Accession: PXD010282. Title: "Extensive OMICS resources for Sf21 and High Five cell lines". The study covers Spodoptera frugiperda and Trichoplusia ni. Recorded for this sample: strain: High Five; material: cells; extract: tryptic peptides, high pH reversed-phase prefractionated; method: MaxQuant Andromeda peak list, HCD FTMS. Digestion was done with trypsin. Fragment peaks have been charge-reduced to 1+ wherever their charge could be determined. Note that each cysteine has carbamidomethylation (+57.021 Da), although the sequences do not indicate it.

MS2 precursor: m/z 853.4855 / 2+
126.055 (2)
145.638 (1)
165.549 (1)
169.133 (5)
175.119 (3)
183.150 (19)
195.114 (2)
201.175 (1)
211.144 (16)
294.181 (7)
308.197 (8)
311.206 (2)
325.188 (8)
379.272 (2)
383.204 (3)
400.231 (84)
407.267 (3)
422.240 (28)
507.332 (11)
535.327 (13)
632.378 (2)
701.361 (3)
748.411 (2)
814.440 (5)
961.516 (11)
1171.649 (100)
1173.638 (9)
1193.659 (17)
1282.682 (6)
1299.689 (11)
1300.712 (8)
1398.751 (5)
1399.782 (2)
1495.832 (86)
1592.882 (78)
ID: LPPVQPIFISVDPQR (85%) or LPPVQPLFISVDPQR (10%)
Chemical formula: C80H128N20O21
Calculated monoisotopic mass: 1704.9563 Da
Explained intensity: 91%
Backbone bonds with an ion: 11 of 14
Order not shown by the fragments: S10-D12, P13-Q14
Fragment matches (top candidate):
  175.119 y1
  400.231 y3
  701.361 y6
  814.440 y7
  961.516 y8
  1171.649 y10
  1299.689 y11
  1495.832 y13
  748.411 y13^2+
  1592.882 y14
  211.144 b2
  308.197 b3
  407.267 b4
  535.327 b5
  632.378 b6
  383.204 y3-NH3
  1282.682 y11-NH3
  183.150 a2
  379.272 a4
  507.332 a5
  195.114 int. PP
  294.181 int. PPV
  325.188 int. PVQ
  422.240 int. PPVQ